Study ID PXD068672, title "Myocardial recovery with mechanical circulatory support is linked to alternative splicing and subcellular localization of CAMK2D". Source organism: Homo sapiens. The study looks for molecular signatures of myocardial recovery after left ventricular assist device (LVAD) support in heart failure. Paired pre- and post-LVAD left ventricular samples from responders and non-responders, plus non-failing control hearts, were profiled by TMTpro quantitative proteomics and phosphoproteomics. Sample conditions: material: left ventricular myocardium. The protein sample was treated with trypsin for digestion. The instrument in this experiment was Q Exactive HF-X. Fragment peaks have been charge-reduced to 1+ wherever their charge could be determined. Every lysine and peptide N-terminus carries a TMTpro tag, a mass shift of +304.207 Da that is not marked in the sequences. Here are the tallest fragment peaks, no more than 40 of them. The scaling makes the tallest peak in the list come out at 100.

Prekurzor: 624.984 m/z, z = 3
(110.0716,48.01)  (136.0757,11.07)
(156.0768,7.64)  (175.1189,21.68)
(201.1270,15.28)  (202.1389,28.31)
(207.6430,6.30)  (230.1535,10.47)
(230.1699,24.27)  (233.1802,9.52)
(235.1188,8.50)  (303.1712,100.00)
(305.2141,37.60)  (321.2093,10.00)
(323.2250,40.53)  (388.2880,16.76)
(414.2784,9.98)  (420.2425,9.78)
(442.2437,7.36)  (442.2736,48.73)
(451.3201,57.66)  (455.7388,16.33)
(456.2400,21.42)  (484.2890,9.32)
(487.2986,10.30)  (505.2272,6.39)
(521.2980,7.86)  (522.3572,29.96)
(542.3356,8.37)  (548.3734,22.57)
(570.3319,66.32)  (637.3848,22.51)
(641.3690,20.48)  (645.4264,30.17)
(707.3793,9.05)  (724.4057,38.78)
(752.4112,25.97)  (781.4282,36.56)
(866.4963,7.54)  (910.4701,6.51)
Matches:
- HQAT[Phospho]GELDDAK - very strong
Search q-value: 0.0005; Precursor neutral mass: 1871.930 Da; Residues the ladder does not order: T4-L7
Peak annotations: y1 +K 451.3201; y2 +A 522.3572; y3 +D 637.3848; y4 +D 752.4112; b1 +H 442.2736; b2 +Q 570.3319; b3 +A 641.3690; b4-H3PO4 724.4057; b5-H3PO4 781.4282; b6-H3PO4 910.4701; b6-H3PO4^2 455.7388; a1 414.2784; a2 542.3356; imm(H) 110.0716; whole tag 305.2141